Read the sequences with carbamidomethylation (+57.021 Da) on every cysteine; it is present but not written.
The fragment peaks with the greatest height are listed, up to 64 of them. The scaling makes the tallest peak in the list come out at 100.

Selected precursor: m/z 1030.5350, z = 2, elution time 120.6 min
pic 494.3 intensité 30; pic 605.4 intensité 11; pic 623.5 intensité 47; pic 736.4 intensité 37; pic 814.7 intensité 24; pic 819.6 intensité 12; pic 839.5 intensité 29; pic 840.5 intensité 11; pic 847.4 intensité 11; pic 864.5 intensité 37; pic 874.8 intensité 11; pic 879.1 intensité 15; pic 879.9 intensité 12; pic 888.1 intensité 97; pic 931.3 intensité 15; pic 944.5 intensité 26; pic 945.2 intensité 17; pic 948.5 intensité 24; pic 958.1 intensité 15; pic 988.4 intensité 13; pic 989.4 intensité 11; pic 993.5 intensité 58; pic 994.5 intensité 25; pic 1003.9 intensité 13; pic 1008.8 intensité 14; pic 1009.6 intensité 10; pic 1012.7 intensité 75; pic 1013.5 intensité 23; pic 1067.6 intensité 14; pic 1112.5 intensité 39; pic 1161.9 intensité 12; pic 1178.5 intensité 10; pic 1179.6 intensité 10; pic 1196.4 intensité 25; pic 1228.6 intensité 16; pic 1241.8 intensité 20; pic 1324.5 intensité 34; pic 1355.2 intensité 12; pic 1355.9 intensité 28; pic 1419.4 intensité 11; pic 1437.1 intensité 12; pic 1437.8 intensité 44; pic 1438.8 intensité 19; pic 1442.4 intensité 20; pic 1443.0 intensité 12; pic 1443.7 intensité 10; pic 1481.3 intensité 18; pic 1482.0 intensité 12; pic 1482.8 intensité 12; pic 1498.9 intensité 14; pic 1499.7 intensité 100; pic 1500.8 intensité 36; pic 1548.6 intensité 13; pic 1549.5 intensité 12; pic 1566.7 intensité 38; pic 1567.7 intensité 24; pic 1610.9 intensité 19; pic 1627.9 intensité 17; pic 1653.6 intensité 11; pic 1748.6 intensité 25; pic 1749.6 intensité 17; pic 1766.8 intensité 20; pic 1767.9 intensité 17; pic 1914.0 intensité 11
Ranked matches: {"TAIFQGSNELEQIESIFK(+6.02)": 0.90}
Modified residues: a heavy SILAC label on K18
Molecular formula: C86[13C]6H144N22O31
Monoisotopic mass: 2059.0569 Da
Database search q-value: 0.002
Protein: CTD kinase subunit alpha (CTK1, Q03957)
Protein's organism: Saccharomyces cerevisiae
Fragment assignments:
y14 2+ 814.7
b8 819.6
y15 2+ 888.1
b9-NH3 931.3
y16 2+ 944.5
b9 948.5
y9 1112.5
y10 1241.8
y11 1355.9
y13-NH3 1482.8
y13 1499.7
y13 isotope 1500.8
y14 1627.9

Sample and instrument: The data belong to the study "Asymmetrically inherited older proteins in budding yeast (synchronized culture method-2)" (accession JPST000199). The origin of the sample is Saccharomyces cerevisiae. The study seeks yeast proteins whose older copies are preferentially retained by mother cells at division, which may contribute to replicative aging. Virgin G1 cells were grown through one synchronized cycle while newly synthesized proteins were labelled with stable-isotope amino acids; mother and daughter cells were then separated and their proteomes analysed in three datasets, each fractionated. Enzyme: trypsin. Instrument: LTQ Orbitrap. Fragment tolerance: 0.5 m/z.